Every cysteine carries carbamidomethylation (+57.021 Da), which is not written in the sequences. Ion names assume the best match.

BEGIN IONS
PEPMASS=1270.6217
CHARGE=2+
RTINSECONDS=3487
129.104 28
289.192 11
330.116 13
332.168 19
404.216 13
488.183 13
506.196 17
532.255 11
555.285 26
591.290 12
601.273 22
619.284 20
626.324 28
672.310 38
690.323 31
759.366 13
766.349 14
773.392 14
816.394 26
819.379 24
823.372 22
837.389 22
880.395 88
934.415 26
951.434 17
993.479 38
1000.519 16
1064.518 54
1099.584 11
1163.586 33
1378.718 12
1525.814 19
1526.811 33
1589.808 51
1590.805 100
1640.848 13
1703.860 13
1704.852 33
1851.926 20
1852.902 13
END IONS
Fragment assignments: 880.395 [y10], 1064.518 [y12], 1589.808 [y17], 672.310 [b7-H2O], 993.479 [y11], 1163.586 [y13], 1526.811 [y17-CH4SO isotope], 690.323 [b7], 129.104 [y1-H2O], 626.324 [b7-CH4SO], 934.415 [b9-NH3], 555.285 [b6-CH4SO], 816.394 [y10-CH4SO], 819.379 [b8-H2O], 823.372 [y9], 837.389 [b8], 601.273 [b6-H2O], 619.284 [b6], 1525.814 [y17-CH4SO], 332.168 [internal-AM[+15.9949]L], 951.434 [b9], 506.196 [b5], 1000.519 [y12-CH4SO], 766.349 [y8], 773.392 [b8-CH4SO], 488.183 [b5-H2O], 1703.860 [y18], 404.216 [y4], 591.290 [a6], 1099.584 [y13-CH4SO], 289.192 [y3]
Plausible peptides:
1) GTEAM[+15.9949]LAFNPDTIVALGGGSAM[+15.9949]DAAK, probability 99%
Modified residues: oxidation on M5 and oxidation on M22
Taxon: Carnobacterium maltaromaticum
Observed mass: 2539.229 Da

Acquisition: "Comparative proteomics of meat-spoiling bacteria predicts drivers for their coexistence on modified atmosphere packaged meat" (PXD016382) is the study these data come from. Conditions of this sample: material: bacterial cells; medium: meat simulation medium; time: exponential growth phase. Digestion protease: trypsin. For these measurements the instrument was Q Exactive HF-X and fragmentation was done by HCD.